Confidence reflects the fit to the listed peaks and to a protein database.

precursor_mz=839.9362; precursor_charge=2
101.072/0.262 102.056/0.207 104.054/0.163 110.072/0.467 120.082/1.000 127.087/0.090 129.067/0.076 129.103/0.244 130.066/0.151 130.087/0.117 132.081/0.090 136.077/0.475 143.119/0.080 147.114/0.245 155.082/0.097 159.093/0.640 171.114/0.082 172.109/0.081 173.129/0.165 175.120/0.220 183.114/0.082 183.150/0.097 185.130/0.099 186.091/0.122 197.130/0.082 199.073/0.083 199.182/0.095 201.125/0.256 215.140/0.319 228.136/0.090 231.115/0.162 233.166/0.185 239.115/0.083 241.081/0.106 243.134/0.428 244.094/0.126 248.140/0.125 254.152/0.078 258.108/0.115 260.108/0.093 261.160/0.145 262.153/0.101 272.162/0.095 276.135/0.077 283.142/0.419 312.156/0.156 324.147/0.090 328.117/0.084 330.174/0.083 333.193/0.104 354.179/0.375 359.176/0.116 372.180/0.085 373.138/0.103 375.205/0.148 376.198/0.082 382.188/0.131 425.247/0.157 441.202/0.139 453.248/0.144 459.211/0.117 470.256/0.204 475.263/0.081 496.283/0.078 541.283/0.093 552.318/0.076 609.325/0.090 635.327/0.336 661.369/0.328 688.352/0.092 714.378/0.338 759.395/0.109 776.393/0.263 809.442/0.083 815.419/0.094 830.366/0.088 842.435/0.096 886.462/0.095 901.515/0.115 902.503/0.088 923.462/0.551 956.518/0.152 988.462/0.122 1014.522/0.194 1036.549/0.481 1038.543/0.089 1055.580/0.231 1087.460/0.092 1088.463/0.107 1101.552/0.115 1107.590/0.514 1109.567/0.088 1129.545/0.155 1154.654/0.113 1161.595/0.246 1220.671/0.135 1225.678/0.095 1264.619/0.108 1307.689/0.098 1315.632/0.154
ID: LEESLALFDSVVNSR 90%
Formula: C73H119N19O26
Calculated monoisotopic mass: 1677.8574 Da
Backbone bonds with an ion: 12 of 14
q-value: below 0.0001
Observed mass: 1677.858 Da
Interpreted peaks:
102.06: imm. E
120.08: imm. F
175.12: y1
215.14: a2
243.13: b2
254.15: internal-SLA-H2O
262.15: y2
272.16: internal-SLA
372.18: b3
376.20: y3
441.20: b4-H2O
459.21: b4
475.26: y4
661.37: y6
776.39: y7
923.46: y8
1036.55: y9
1107.59: y10
1220.67: y11
1307.69: y12

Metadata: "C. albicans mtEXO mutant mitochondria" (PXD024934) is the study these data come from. Sample organism: Candida albicans. Recorded for this sample: material: isolated mitochondria; extract: FASP trypsin digest. Protease used: trypsin. The mass spectrometer used was LTQ Orbitrap Elite, with HCD as the fragmentation method.